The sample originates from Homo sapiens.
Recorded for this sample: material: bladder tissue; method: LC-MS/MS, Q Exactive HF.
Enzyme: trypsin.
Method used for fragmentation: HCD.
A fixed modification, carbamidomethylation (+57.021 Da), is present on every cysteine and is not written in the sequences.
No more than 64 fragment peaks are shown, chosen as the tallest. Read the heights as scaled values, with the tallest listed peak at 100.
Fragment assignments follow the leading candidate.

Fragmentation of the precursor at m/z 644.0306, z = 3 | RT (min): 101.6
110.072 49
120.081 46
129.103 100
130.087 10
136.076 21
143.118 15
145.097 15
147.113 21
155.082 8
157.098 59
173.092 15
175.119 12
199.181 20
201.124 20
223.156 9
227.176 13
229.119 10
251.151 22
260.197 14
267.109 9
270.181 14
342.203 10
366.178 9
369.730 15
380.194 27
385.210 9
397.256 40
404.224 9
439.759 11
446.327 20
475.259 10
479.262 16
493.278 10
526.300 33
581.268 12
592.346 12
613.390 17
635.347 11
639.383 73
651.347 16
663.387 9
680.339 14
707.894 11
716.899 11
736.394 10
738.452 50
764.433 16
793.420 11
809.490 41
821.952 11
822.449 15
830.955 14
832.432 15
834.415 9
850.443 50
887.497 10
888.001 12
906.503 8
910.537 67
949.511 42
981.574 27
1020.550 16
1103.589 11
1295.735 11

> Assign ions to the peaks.
147.113 y1 | 260.197 y2 | 397.256 y3 | 526.300 y4 | 639.383 y5 | 738.452 y6 | 369.730 y6²⁺ | 809.490 y7 | 910.537 y8 | 981.574 y9 | 1295.735 y12 | 716.899 y13²⁺ | 830.955 y15²⁺ | 887.497 y16²⁺ | 157.098 b1 | 270.181 b2 | 385.210 b3 | 635.347 b5 | 736.394 b6 | 850.443 b7 | 949.511 b8 | 475.259 b8²⁺ | 1020.550 b9 | 130.087 y1-NH3 | 707.894 y13-H2O²⁺ | 764.433 y14-H2O²⁺ | 821.952 y15-H2O²⁺ | 822.449 y15-NH3²⁺ | 832.432 b7-H2O | 1103.589 b10-H2O | 129.103 a1 | 145.097 int AT-CO | 155.082 int AT-H2O | 173.092 int AT | 201.124 int ID-CO | 223.156 int LH-CO | 229.119 int ID | 251.151 int LH | 267.109 int EH | 342.203 int IDL | 366.178 int DLH | 380.194 int LEH | 479.262 int IDLH | 493.278 int LEHI | 110.072 imm H | 888.001 y16²⁺ isotope

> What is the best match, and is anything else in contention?
(+43.01)-LIDLHTNVATAVLEHIK
Certainty: confident

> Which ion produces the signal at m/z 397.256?
The peak at m/z 397.256 comes from y3, that is, the last 3 residues (HIK), charge 1+.

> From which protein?
Sec1 family domain-containing protein 1 (SCFD1, Q8WVM8), residues 398 to 414.

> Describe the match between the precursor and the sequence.
By calculation the m/z is 644.0301, which means an error of +0.8 ppm.

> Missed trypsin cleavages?
No.